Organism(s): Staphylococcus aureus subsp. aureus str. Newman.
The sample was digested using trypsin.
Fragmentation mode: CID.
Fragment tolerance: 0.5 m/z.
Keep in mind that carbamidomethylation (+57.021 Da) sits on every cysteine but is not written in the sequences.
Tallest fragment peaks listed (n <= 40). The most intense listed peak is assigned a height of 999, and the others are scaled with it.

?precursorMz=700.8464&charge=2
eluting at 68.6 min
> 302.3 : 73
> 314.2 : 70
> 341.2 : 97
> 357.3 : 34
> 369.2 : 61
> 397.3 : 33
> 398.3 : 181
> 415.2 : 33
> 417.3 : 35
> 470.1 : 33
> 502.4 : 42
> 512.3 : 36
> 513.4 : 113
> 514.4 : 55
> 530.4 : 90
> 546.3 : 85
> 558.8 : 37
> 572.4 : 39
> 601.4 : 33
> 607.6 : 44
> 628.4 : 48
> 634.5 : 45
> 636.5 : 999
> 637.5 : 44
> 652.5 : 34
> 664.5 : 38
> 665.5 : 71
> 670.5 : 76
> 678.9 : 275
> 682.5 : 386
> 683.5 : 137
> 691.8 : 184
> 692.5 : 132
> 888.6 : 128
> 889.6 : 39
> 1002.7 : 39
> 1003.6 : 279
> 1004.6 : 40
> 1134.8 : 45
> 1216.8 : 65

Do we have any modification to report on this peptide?
Yes. On the peptide: a heavy SILAC label on R6 and a heavy SILAC label on R11.

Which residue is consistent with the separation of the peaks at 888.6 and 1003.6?
They sit 115.0 apart, and that matches aspartate (D) (residue mass 115.0).

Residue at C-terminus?
Arginine, written R.

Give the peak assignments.
513.4 is y4, 628.4 is y5, 691.8 is parent-H2O²⁺, 888.6 is b7, 1003.6 is b8, 1134.8 is y9-H2O, 1216.8 is b10

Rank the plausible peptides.
  TFMNLR[Label:13C(6)15N(4)]DDVNR[Label:13C(6)15N(4)], probability 0.98